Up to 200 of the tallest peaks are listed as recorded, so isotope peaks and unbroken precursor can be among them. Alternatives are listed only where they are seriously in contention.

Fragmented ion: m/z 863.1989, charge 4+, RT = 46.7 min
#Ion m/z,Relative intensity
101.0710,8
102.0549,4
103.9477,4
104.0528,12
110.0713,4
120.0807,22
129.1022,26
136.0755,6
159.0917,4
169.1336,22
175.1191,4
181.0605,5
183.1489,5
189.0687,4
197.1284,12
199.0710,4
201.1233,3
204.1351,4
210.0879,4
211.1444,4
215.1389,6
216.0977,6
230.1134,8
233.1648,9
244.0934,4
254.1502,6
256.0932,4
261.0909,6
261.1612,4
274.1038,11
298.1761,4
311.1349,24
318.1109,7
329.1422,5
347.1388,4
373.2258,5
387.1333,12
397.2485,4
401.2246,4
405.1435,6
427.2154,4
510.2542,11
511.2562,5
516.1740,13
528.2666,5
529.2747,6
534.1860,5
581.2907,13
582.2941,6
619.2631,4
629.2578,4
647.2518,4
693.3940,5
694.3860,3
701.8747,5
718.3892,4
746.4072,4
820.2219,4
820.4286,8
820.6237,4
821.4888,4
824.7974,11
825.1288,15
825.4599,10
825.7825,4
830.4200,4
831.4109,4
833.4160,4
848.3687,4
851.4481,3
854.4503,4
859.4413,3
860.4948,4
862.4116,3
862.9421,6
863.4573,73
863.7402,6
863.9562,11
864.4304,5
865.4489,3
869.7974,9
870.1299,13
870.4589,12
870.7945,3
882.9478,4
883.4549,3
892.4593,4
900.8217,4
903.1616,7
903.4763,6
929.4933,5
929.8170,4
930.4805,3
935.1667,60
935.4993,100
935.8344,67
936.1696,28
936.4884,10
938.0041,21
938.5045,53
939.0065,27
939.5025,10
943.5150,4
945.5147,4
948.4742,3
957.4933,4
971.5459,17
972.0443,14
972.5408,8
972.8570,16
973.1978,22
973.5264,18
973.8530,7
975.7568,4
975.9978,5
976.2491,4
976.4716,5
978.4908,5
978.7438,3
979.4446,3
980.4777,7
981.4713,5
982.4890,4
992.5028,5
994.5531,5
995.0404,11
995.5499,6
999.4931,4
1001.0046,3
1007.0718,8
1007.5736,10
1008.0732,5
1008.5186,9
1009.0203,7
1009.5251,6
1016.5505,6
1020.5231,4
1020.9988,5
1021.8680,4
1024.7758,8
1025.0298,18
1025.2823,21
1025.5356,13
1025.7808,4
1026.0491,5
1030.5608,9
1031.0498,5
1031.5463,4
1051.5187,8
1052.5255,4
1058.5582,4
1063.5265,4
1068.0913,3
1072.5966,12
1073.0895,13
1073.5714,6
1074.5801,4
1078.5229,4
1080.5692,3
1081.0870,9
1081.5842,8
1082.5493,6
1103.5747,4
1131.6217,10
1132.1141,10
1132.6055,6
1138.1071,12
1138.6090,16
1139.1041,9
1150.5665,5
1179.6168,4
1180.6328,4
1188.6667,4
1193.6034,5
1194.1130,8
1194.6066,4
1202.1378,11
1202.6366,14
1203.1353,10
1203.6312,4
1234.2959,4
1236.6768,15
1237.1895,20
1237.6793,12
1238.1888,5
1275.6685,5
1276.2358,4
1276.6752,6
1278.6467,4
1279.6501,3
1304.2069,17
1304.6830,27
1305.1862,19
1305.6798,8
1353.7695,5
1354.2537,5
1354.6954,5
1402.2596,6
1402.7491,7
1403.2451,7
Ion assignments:
* 204.1351 = y2 +GK
* 693.3940 = y7
* 821.4888 = y8 +K
* 971.5459 = y17++
* 1007.0718 = y18++ +A
* 1072.5966 = y19++ +M
* 1138.1071 = y20++ +M
* 1202.1378 = y21++ +Q
* 1275.6685 = y22++ +F
* 869.7974 = y23+++ +G
* 1402.2596 = y25++ +PV
* 935.1667 = y25+++
* 972.8570 = y26+++ +L
* 274.1038 = b3 +ESG
* 405.1435 = b4 +M
* 534.1860 = b5 +E
* 129.1022 = y1-H2O
* 694.3860 = y13-NH3++
* 199.0710 = b2-H2O
* 256.0932 = b3-H2O
* 387.1333 = b4-H2O
* 516.1740 = b5-H2O
* 629.2578 = b6-H2O
* 102.0549 = a1
* 254.1502 = int(PVG)
* 318.1109 = int(GME)
* 529.2747 = int(PVGFQ)
* 101.0710 = Imm-Q
* 104.0528 = Imm-M
* 110.0713 = Imm-H
* 120.0807 = Imm-F
* 870.1299 = y23+++ isotope
* 870.4589 = y23+++ 2nd isotope
* 870.7945 = y23+++ 3rd isotope
* 935.4993 = y25+++ isotope
* 935.8344 = y25+++ 2nd isotope
* 936.1696 = y25+++ 3rd isotope
* 972.0443 = y17++ isotope
* 972.5408 = y17++ 2nd isotope
* 973.1978 = y26+++ isotope
* 973.5264 = y26+++ 2nd isotope
* 973.8530 = y26+++ 3rd isotope
* 1007.5736 = y18++ isotope
* 1008.0732 = y18++ 2nd isotope
* 1073.0895 = y19++ isotope
* 1138.6090 = y20++ isotope
* 1139.1041 = y20++ 2nd isotope
* 1202.6366 = y21++ isotope
* 1203.1353 = y21++ 2nd isotope
* 1203.6312 = y21++ 3rd isotope
* 1402.7491 = y25++ isotope
* 1403.2451 = y25++ 2nd isotope
Match: ESGMELPVGFQMMAPHFREDLLLKTGFALGK (confidence 90%)
Modified residues: none | Elemental formula: C156H245N39O43S3 | Monoisotopic mass: 3448.7346 Da | Precursor mass error: +9.2 ppm | Matched intensity: 39% | Bond coverage: 14 of 30 | Protein match: Glutamyl-tRNA(Gln) amidotransferase subunit A (gatA, B2UMP4) | Precursor neutral mass: 3448.766 Da

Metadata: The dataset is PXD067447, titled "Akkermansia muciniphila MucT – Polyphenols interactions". The sample is from Akkermansia muciniphila ATCC BAA-835. Recorded for this sample: strain: MucT (ATCC BAA-835); material: cells; medium: basal medium; treatment: vehicle control; time: 12 h. Protease for the digest: trypsin. Tandem mass spectra were obtained on Orbitrap Exploris 480 by means of HCD fragmentation.